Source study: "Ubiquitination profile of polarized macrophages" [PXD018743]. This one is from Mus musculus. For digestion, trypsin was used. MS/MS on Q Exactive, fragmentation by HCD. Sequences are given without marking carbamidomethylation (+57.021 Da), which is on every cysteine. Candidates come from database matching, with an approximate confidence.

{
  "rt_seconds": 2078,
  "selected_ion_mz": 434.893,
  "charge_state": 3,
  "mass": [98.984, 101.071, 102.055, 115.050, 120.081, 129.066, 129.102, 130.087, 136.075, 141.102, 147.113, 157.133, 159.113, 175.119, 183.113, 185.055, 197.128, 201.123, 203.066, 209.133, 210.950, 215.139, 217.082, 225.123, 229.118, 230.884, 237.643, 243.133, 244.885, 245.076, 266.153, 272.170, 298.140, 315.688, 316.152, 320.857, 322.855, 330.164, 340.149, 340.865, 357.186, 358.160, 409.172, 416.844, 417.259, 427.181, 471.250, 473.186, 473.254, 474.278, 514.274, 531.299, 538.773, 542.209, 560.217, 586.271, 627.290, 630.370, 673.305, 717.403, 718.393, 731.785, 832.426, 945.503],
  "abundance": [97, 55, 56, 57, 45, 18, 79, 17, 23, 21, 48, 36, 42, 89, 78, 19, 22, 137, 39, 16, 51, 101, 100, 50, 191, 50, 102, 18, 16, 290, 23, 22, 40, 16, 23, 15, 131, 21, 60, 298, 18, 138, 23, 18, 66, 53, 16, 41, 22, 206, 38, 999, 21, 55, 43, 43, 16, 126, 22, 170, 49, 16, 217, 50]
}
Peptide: IDELDSVGGK(gg)R
ID confidence: almost certain
Modifications: a diglycine remnant of ubiquitin on K10
Formula: C53H91N17O21
Monoisotopic mass: 1301.6575 Da
Bond coverage: 9 of 10
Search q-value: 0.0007
Protein: ATP-dependent zinc metalloprotease YME1L1 (Yme1l1, O88967)
Species: Mus musculus
Precursor neutral mass: 1301.657 Da
Residues the ladder does not order: I1-D2
Peak labels:
y1	175.12
y2	417.26
y2(2+)	209.13
y3	474.28
y3(2+)	237.64
y4	531.30
y4(2+)	266.15
y5	630.37
y5(2+)	315.69
y6	717.40
y7	832.43
y8	945.50
y8(2+)	473.25
b2	229.12
b3	358.16
b4	471.25
b5	586.27
b6	673.31
y4-17	514.27
b3-18	340.15
a2	201.12
a3	330.16
GG internal	115.05
DS-18 internal	185.06
DS internal	203.07
EL-28 internal	215.14
DE-28 internal	217.08
EL-18 internal	225.12
EL internal	243.13
DE internal	245.08
LDS-18 internal	298.14
LDS internal	316.15
GGK(gg) internal	357.19
DELD internal	473.19
imm. E	102.06